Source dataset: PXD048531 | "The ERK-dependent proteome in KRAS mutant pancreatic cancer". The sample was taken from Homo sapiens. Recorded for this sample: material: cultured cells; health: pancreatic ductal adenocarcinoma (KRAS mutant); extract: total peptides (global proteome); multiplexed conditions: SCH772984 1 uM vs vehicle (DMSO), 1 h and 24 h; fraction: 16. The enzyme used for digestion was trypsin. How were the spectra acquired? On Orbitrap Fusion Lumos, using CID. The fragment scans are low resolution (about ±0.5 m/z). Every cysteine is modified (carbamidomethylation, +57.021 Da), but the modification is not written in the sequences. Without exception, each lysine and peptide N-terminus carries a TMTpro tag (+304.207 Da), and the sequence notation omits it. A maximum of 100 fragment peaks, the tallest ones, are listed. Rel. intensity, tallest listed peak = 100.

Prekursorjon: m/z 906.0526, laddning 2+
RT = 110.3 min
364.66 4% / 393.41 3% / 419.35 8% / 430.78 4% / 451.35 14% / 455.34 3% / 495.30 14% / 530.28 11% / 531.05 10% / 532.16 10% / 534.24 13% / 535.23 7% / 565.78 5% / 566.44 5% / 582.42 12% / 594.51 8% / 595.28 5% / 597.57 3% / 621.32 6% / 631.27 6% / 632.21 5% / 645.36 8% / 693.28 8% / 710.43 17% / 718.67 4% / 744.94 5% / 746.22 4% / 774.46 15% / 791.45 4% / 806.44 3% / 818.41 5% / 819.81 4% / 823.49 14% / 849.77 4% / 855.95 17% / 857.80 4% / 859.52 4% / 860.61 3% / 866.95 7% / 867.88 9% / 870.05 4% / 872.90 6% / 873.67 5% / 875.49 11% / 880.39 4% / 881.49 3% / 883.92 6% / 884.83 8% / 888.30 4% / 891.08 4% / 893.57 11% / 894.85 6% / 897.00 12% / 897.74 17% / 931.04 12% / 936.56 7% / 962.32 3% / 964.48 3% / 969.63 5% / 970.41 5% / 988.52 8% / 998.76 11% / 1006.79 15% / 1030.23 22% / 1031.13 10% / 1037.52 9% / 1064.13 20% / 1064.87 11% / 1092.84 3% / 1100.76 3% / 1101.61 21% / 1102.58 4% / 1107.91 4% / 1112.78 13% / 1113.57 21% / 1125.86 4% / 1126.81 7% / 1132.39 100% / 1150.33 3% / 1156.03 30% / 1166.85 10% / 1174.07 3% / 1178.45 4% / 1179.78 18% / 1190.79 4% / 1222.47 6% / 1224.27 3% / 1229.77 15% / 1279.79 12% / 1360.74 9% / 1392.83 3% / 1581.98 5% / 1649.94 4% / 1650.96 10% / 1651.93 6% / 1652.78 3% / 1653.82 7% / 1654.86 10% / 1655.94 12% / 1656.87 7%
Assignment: NILETLLQMK (99%)
Modified residues: only the fixed ones; Monoisotopic mass: 1810.0883 Da; Bond coverage: 9 of 9; Species: Homo sapiens; Observed mass: 1810.091 Da; Order not fixed by the main ion series: none
Ions assigned: 451.35 -> y1; 582.42 -> y2; 710.43 -> y3; 823.49 -> y4; 936.56 -> y5; 1037.52 -> y6; 1279.79 -> y8; 1392.83 -> y9; 419.35 -> b1; 645.36 -> b3; 774.46 -> b4; 875.49 -> b5; 988.52 -> b6; 1101.61 -> b7; 1229.77 -> b8; 1360.74 -> b9; 806.44 -> y4-NH3; 897.00 -> precursor-H2O^2; 1102.58 -> b7 13C